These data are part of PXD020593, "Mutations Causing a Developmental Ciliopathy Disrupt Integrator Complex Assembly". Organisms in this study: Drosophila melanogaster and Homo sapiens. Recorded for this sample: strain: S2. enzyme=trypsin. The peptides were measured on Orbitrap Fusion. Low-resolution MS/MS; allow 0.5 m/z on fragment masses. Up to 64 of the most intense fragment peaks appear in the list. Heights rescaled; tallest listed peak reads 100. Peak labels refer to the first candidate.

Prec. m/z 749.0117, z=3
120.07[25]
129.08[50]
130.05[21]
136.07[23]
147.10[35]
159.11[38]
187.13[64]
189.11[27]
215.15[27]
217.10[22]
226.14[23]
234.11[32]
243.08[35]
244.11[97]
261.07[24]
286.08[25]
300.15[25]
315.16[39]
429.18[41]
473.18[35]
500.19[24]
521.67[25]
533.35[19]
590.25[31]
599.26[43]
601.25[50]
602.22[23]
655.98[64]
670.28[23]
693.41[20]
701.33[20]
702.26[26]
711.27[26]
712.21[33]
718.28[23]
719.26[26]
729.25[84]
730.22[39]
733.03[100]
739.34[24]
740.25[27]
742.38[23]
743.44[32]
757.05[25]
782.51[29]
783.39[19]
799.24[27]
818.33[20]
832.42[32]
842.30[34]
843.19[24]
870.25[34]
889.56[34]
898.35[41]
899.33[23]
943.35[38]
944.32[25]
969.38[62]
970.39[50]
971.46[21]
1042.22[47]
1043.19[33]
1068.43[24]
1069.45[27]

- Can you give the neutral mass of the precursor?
  That works out to 2244.013 Da: (m/z − 1.00728) × 3.

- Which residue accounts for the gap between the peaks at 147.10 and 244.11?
  Observed 97.01, residue mass 97.05, matched to proline (P).

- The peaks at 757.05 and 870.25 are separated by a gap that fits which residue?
  The difference is 113.20, which corresponds to leucine or isoleucine (L/I), residue mass 113.08.

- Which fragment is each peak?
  {"y1": 147.10, "y2": 244.11, "y3": 315.16, "y5": 473.18, "y6": 601.25, "y7": 729.25, "y8": 842.30, "y9": 943.35, "b6": 599.26, "b6^2": 300.15, "b8": 757.05, "b9": 870.25, "b11": 1042.22, "b11^2": 521.67, "b14^2": 702.26, "y1-18": 129.08, "y2-18": 226.14, "y7-18": 711.27, "b8-18": 739.34, "b14-18^2": 693.41, "y7 iso1": 730.22, "y9 iso1": 944.32, "b11 iso1": 1043.19}

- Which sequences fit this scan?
  GSDMAHSALGDMETIQQSAAPK
Est. probability: 99%